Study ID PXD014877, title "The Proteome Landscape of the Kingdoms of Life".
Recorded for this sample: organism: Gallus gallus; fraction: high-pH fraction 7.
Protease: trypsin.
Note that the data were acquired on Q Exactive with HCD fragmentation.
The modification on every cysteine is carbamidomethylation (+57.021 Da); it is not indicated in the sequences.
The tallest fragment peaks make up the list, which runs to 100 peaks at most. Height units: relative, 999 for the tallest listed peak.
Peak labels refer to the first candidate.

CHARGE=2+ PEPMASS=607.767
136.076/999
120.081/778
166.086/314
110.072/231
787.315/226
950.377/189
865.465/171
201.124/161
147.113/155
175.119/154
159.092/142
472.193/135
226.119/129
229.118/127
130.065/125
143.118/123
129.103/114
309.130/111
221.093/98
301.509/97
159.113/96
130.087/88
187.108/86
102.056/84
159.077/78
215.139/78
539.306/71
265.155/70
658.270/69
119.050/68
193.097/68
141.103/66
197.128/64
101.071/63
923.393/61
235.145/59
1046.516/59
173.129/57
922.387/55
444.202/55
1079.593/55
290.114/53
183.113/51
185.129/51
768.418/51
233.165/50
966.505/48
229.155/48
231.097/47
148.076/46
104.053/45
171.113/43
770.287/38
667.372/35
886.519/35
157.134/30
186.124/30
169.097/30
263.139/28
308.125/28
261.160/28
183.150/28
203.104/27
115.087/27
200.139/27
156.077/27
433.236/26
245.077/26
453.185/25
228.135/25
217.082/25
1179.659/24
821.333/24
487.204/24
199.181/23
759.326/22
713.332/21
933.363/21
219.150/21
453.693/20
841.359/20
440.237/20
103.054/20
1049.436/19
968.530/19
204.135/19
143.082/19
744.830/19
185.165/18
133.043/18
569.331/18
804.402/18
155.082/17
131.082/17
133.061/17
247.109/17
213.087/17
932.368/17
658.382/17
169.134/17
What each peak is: y1 (166.086) | y2 (265.155) | b3 (309.130) | b4 (472.193) | b5 (658.270) | b6 (787.315) | b7 (950.377) | b8 (1049.436) | y1-H2O (148.076) | b6-NH3 (770.287) | b7-H2O (932.368) | a7 (922.387) | internal YV-CO (235.145) | internal YV (263.139) | internal HYW (487.204) | imm. E (102.056) | imm. H (110.072) | imm. F (120.081) | imm. Y (136.076) | imm. W (159.092) | a7 M+1 (923.393)
Possible sequences:
- GNHYWEYVF 99%
Chemical formula: C60H71N13O15
Calculated monoisotopic mass: 1213.5193 Da
Matched intensity: 48%
Cleavages seen: 6 of 8
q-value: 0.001
Protein: Vitronectin (VTN, Q3ZBS7)
Location: 272-280
Measured neutral mass: 1213.519 Da
Cleavage: one end was not made by the enzyme
Residues whose order the peaks leave open: G1-H3